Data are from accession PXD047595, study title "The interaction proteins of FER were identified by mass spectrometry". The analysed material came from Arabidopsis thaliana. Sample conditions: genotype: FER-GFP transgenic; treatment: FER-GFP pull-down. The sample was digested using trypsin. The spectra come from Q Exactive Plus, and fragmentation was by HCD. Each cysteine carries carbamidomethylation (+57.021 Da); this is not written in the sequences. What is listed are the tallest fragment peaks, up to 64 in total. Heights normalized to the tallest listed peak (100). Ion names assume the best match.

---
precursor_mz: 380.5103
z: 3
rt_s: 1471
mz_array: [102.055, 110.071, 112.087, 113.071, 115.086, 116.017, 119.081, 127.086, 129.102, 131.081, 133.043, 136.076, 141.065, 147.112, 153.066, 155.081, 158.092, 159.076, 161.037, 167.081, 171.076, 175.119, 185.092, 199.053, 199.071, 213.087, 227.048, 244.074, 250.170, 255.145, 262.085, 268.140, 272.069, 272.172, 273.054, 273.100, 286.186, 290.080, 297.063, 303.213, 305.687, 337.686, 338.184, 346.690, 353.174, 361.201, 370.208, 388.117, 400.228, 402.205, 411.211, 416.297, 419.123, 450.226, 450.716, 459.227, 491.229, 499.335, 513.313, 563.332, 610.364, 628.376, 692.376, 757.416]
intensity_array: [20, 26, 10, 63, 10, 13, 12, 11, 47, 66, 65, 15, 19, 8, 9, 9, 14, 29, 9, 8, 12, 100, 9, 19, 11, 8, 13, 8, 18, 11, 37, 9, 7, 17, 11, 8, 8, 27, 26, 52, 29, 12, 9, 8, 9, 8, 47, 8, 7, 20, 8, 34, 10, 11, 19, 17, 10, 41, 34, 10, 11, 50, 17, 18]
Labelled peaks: [(175.119, "y1"), (303.213, "y2"), (416.297, "y3"), (563.332, "y4"), (692.376, "y5"), (346.690, "y5(2+)"), (411.211, "y6(2+)"), (491.229, "y7(2+)"), (159.076, "b2"), (158.092, "y1-17"), (286.186, "y2-17"), (499.335, "y4-64"), (628.376, "y5-64"), (337.686, "y5-18(2+)"), (757.416, "y6-64"), (402.205, "y6-18(2+)"), (459.227, "y7-64(2+)"), (141.065, "b2-18"), (131.081, "a2"), (419.123, "int(CEE)"), (102.055, "Imm-E"), (112.087, "Imm-R-17"), (133.043, "Imm-C(cam)")]
Putative peptide: GTCEEM[Oxidation]IKR 0.50; alternatively GTCEEM[Oxidation]LKR 0.50
Measured neutral mass: 1138.509 Da